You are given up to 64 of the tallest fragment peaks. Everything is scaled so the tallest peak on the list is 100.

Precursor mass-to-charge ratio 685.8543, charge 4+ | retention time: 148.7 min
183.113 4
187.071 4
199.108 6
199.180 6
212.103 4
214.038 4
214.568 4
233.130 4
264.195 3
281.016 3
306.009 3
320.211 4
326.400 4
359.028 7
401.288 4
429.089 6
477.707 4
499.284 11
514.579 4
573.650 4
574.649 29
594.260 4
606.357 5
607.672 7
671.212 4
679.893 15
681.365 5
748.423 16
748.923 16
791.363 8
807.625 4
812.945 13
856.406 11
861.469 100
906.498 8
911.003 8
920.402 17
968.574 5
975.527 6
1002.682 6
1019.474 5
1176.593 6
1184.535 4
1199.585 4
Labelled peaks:
401.288: y(3) +ILR
968.574: y(8)
606.357: y(10)^2 +SR
679.893: y(11)^2 +F
748.423: y(12)^2 +H
499.284: y(12)^3
812.945: y(13)^2 +E
861.469: y(14)^2 +P
574.649: y(14)^3
911.003: y(15)^2 +V
607.672: y(15)^3
975.527: y(16)^2 +E
1176.593: y(20)^2
791.363: b(7)
920.402: b(8) +E
1019.474: b(9) +V
856.406: b(8)-CH4SO
187.071: internal EG
748.923: y(12)^2 13C
Peptide: KM[Oxidation]LSEGEEVPEHFSRPEVLEILR (confidence 90%)
Mods: oxidation on M2
Matched intensity: 72%
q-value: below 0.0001
Protein match: Sulfate adenylyltransferase (sat, Q8KE30)
Residues: 361-383
Protein's organism: Chlorobaculum tepidum
Measured neutral mass: 2739.388 Da

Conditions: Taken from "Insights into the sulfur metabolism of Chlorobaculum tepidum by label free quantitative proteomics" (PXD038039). This one is from Chlorobaculum tepidum TLS. Experimental condition: material: whole cell lysate; time: 40 hours post incubation. Peptides were generated by digestion with trypsin. Method used for fragmentation: HCD.